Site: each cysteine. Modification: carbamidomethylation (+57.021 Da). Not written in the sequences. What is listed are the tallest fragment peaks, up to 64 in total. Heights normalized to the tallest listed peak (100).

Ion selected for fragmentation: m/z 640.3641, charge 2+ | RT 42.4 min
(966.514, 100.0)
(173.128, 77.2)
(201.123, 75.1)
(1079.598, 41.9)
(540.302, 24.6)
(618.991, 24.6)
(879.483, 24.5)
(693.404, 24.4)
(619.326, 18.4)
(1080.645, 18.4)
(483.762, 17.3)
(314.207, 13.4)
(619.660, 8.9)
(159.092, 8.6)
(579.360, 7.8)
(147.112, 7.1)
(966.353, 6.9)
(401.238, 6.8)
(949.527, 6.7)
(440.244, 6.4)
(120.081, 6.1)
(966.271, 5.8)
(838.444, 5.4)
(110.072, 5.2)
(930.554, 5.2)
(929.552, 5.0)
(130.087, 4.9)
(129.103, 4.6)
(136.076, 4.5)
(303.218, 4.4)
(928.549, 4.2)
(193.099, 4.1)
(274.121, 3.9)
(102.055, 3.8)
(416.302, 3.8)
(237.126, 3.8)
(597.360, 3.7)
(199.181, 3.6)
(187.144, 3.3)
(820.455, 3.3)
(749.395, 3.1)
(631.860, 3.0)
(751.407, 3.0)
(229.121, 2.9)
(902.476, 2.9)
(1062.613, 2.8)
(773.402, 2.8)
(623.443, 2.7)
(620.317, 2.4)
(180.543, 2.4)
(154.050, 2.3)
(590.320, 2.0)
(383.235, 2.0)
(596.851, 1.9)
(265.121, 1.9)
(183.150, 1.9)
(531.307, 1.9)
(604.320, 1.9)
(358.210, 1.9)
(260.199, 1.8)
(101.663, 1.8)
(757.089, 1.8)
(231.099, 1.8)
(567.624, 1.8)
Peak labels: y7 at 966.514, a2 at 173.128, b2 at 201.123, y8 at 1079.598, y8²⁺ at 540.302, y6 at 879.483, y5 at 693.404, y7²⁺ at 483.762, b3 at 314.207, imm W at 159.092, y4 at 579.360, y1 at 147.112, b4 at 401.238, y6²⁺ at 440.244, y1-NH3 at 130.087, y1-H2O at 129.103, imm Y at 136.076, y3 at 416.302, y9²⁺ at 596.851
What it could be:
1. SLISWNYLRK, probability 0.99
Modifications: none; Monoisotopic mass: 1278.7085 Da; Precursor error: +4.1 ppm; Explained intensity: 69%; Bonds covered: 8 of 9; Protein: Microtubule-actin cross-linking factor 1, isoforms 1/2/3/4/5 (MACF1, Q9UPN3); Taxon: Homo sapiens; Neutral mass: 1278.714 Da

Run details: The sample is from Homo sapiens. Enzyme used for proteolysis: trypsin. Fragmented by HCD.